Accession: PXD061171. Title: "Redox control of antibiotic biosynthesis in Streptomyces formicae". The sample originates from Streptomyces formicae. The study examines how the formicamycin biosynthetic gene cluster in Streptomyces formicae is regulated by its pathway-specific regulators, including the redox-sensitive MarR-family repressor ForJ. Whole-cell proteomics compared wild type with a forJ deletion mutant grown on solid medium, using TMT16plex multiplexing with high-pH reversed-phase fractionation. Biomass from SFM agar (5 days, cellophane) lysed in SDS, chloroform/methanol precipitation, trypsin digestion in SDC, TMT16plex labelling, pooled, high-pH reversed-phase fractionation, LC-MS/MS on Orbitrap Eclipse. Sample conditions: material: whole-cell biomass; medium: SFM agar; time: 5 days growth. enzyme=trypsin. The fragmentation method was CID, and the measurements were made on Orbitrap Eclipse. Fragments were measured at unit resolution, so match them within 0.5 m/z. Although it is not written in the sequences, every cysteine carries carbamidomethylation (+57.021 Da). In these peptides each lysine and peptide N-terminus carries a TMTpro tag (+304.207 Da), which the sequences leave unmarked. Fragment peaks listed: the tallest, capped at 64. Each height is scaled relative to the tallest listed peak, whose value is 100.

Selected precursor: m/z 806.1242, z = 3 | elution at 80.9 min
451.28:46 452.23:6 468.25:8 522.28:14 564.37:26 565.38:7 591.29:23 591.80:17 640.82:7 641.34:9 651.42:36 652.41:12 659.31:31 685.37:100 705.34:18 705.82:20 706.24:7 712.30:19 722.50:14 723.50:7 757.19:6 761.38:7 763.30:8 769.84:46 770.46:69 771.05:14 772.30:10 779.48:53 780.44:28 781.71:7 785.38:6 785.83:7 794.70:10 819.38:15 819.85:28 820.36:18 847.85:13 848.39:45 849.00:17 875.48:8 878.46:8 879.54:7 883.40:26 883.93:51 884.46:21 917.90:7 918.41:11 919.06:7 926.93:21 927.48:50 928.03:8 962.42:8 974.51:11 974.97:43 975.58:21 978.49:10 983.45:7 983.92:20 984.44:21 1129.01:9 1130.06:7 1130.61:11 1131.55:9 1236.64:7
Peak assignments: y1 451.28; y2 564.37; y3 651.42; y4 722.50; y5 779.48; y15++ 978.49; b7++ 591.29; b8++ 641.34; b9++ 705.82; b10++ 769.84; b11++ 819.85; b12++ 848.39; b13++ 883.93; b14++ 927.48; b15++ 983.92; b15-H2O++ 974.51; y1 isotope 452.23; y2 isotope 565.38; y3 isotope 652.41; y4 isotope 723.50; y5 isotope 780.44
Putative IDs: {"RTVYELDVEEVGASLK": "99%"}
Chemical formula: C95[13C]14H180N22[15N]4O34
Source protein: Single-stranded DNA-binding protein (KY5_4036c, A0A291QC54)
Species: Streptomyces formicae
Precursor neutral mass: 2415.351 Da
Residues whose order the peaks leave open: T2-D7